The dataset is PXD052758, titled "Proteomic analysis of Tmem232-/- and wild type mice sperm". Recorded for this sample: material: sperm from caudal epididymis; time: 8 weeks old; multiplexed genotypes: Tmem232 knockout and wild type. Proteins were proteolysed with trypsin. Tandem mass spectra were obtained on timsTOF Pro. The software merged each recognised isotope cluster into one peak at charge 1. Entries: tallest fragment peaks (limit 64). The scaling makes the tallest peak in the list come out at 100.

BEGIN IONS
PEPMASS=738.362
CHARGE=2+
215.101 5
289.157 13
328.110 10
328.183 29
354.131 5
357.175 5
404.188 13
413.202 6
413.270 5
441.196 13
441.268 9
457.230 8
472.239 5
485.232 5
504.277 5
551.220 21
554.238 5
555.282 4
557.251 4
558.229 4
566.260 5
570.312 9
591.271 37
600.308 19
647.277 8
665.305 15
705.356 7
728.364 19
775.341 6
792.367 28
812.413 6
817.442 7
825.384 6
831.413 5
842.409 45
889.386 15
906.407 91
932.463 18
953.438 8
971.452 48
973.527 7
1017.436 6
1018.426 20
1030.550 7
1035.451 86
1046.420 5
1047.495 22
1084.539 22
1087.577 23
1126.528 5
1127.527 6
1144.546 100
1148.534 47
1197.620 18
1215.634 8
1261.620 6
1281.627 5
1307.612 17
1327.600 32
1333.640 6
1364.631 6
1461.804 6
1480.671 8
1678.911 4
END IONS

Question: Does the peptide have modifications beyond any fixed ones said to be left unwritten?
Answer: Yes. On the peptide: oxidation on M9.

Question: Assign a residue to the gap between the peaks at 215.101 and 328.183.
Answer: The gap comes to 113.082. The residue that fits is leucine or isoleucine (L/I), residue mass 113.084.

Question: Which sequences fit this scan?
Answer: VDILENQLM[Oxidation]DNR (prob. 99%)

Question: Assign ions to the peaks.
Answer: 289.157 (y(2)) | 404.188 (y(3)) | 551.220 (y(4)) | 792.367 (y(6)) | 906.407 (y(7)) | 1035.451 (y(8)) | 1148.534 (y(9)) | 1261.620 (y(10)) | 215.101 (b(2)) | 328.183 (b(3)) | 441.268 (b(4)) | 570.312 (b(5)) | 812.413 (b(7)) | 600.308 (y(5)-64) | 647.277 (y(5)-17) | 728.364 (y(6)-64) | 775.341 (y(6)-17) | 842.409 (y(7)-64) | 889.386 (y(7)-17) | 971.452 (y(8)-64) | 1017.436 (y(8)-18) | 1018.426 (y(8)-17) | 1084.539 (y(9)-64) | 566.260 (y(9)-17(2+)) | 1197.620 (y(10)-64) | 357.175 (int(LEN)) | 485.232 (int(LENQ))

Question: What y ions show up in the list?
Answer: y2, y3, y4, y6, y7, y8, y9 and y10.

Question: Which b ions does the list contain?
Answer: b2, b3, b4, b5 and b7.